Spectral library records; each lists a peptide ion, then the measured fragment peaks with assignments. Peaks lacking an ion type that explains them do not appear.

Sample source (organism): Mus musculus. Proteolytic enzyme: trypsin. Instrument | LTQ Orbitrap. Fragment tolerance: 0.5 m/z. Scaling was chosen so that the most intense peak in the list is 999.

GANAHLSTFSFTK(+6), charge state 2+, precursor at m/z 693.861
-----
- 286.12	92 = a4+
- 423.11	152 = a5+
- 451.05	328 = b5+
- 488.27	208 = y4+
- 537.30	293 = y9++
- 564.09	628 = b6+
- 565.14	192 = b6+ M+1
- 629.78	263 = y11++
- 651.32	173 = b7+
- 684.71	630 = prec-H2O++
- 736.40	184 = y6+
- 823.31	782 = y7+
- 824.24	394 = y7+ M+1
- 936.37	999 = y8+
- 937.44	360 = y8+ M+1
- 1073.47	522 = y9+
- 1074.35	238 = y9+ M+1
- 1133.32	119 = b11+
- 1144.50	127 = y10+
- 1234.39	129 = b12+
- 1235.50	89 = b12+ M+1
-----
Est. probability: 0.99

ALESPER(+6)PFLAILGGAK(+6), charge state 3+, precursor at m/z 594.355
-----
- 185.18	31 = b2+
- 338.39	27 = y4+
- 451.45	25 = y5+
- 564.29	71 = y6+
- 565.11	18 = y6+ M+1
- 574.02	72 = b10++
- 665.98	54 = b12++
- 691.00	269 = y13++
- 722.54	59 = b13++
- 734.47	449 = y14++
- 751.07	21 = b14++
- 789.96	253 = y15-H2O++
- 798.98	999 = y15++
-----
Est. probability: 0.90

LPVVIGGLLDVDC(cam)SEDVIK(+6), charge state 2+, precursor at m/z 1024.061
-----
- 409.25	95 = b4+
- 494.21	75 = a5+
- 579.27	84 = b6+
- 608.37	62 = a7+
- 636.30	136 = b7+
- 696.29	106 = y6+
- 721.39	70 = a8+
- 749.28	443 = b8+
- 819.85	83 = y15++
- 839.15	48 = y7-NH3+
- 844.52	37 = b9-H2O+
- 856.29	159 = y7+
- 862.35	260 = b9+
- 863.45	84 = b9+ M+1
- 967.33	75 = y18++
- 971.23	553 = y8+
- 977.40	219 = b10+
- 1070.39	325 = y9+
- 1071.44	40 = y9+ M+1
- 1076.40	178 = b11+
- 1185.23	999 = y10+
- 1191.40	118 = b12+
- 1298.40	743 = y11+
- 1299.53	49 = y11+ M+1
- 1411.33	197 = y12+
- 1468.51	353 = y13+
- 1525.50	845 = y14+
- 1526.52	79 = y14+ M+1
- 1638.72	309 = y15+
- 1682.36	116 = b16+
- 1737.74	134 = y16+
- 1836.76	39 = y17+
-----
Est. probability: 0.99